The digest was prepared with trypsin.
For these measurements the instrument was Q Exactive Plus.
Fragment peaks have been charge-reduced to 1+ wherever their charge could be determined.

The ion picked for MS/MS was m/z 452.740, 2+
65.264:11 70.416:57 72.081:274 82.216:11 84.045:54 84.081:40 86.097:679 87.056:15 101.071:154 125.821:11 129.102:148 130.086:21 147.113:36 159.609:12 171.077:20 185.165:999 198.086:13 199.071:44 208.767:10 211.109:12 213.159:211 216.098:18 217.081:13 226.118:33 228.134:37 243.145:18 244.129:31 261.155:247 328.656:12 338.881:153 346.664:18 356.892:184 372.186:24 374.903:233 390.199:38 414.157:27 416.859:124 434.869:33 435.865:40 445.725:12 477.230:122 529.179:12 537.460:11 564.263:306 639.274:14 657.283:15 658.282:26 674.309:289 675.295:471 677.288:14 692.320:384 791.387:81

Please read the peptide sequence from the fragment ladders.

The precursor is at m/z 452.740, its charge is 2+, and its neutral mass is 903.465 Da.

y ladder, starting at 19.018 for water plus a proton, read from the C-terminus:
y1 147.113: +128.095 = K
y2 261.155: +114.042 = N
y3 390.199: +129.044 = E
y4 477.230: +87.031 = S
y5 564.263: +87.033 = S
y6 692.320: +128.057 = Q
y7 791.387: +99.067 = V
From: last y ion; to: whole peptide (MH+); difference: 113.09 = L/I

Result: LVQSSENK, 903.466 Da (calculated). Caveat: nothing in these steps tells L from I.

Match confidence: firm
Peak assignments:
72.081: immonium V
84.045: immonium E-H2O
84.081: immonium K-NH3
86.097: immonium L/I
87.056: immonium N
101.071: immonium Q
129.102: y1-H2O
130.086: y1-NH3
147.113: y1
185.165: a2
198.086: QS-H2O internal
199.071: SE-H2O internal
213.159: b2
216.098: QS internal
217.081: SE internal
228.134: VQ internal
243.145: y2-H2O
244.129: y2-NH3
261.155: y2
346.664: y6 2+
372.186: y3-H2O
390.199: y3
477.230: y4
564.263: y5
674.309: y6-H2O
675.295: y6-NH3
692.320: y6
791.387: y7